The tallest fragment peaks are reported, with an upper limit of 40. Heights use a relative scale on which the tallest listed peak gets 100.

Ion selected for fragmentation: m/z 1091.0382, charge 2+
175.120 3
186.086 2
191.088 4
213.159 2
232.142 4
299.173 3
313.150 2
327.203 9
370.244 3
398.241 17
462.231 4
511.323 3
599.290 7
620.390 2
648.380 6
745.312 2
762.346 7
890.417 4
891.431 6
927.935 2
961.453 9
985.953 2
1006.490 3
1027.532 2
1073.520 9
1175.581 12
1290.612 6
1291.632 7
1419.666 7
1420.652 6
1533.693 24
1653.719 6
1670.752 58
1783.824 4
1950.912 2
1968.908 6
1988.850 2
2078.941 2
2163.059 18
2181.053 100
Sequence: LVNAIHNEDTLAQYHTEGR
P(correct): 0.99
Molecular formula: C93H145N29O32
Monoisotopic mass: 2180.0610 Da
Error: +0.4 ppm
Explained intensity: 58%
Bonds covered: 15 of 18
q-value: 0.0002
Protein: Argininosuccinate synthase (argG2, A0ABY3ZE20)
Species: Streptomyces rimosus
Observed mass: 2180.062 Da
Stretches of unproven order: L1-V2, T10-L11, T16-E17
Fragment matches:
175.120	y1
186.086	int. NA
213.159	b2
232.142	y2
299.173	int. NAI
327.203	b3
370.244	a4
398.241	b4
462.231	y4
511.323	b5
599.290	y5
620.390	a6
648.380	b6
745.312	y6-NH3
762.346	y6
890.417	y7
927.935	y16++
961.453	y8
1006.490	b9
1175.581	y10
1290.612	y11
1419.666	y12
1533.693	y13
1653.719	y14-NH3
1670.752	y14
1783.824	y15
1950.912	y17-H2O
1968.908	y17

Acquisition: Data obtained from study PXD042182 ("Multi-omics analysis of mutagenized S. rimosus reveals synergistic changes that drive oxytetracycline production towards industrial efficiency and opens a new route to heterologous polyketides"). The sample was taken from Streptomyces rimosus subsp. rimosus. The sample: material: cells. Digestion: trypsin. The instrument used was Q Exactive HF. Fragment m/z values are singly charged equivalents where a charge could be assigned, and as recorded otherwise.